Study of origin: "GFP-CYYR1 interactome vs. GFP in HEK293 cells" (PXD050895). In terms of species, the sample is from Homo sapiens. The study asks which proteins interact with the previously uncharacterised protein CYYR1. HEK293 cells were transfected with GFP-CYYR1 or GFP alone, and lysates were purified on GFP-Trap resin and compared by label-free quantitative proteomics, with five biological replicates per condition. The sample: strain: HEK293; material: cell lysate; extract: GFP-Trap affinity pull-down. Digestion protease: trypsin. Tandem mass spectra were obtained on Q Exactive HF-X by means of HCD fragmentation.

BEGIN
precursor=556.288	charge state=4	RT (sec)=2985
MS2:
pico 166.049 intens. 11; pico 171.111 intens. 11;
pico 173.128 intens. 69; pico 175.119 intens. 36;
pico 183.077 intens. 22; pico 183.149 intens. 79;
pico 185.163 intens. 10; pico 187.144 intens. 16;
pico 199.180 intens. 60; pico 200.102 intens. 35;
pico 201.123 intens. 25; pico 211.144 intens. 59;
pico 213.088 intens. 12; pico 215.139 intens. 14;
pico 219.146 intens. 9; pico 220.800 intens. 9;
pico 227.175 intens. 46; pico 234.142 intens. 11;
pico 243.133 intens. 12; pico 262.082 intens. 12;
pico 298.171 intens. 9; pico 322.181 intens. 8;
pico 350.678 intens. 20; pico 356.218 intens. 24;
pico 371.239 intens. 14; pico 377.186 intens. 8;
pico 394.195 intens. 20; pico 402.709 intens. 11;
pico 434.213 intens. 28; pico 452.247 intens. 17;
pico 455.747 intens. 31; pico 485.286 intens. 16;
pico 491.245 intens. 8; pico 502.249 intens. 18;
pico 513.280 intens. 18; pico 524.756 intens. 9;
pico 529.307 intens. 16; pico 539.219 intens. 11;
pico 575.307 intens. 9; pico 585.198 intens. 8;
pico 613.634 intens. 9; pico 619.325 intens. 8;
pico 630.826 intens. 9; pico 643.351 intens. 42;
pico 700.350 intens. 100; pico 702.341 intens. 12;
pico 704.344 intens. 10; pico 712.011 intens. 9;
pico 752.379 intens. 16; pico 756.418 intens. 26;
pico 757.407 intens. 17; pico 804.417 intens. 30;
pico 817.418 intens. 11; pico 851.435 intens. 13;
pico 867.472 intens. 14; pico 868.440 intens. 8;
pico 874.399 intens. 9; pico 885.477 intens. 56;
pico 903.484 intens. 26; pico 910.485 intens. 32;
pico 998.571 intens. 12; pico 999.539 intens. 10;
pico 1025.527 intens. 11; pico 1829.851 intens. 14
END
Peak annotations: y2 +SK = 234.142, y4 +EQ = 491.245, y7 +GQK = 804.417, y7^2+ = 402.709, y8 +V = 903.484, y8^2+ = 452.247, y10^2+ +FV = 575.307, y14^2+ = 851.435, y15^3+ +H = 613.634, b2 +AQ = 200.102, y7-NH3^2+ = 394.195, y8-H2O = 885.477, y11-NH3^2+ = 630.826, b2-NH3 = 183.077
Proposed sequence: AQLAHYNFQFVVGQKEQSK - strong
Intensity explained: 20% | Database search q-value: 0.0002 | Taxon: Homo sapiens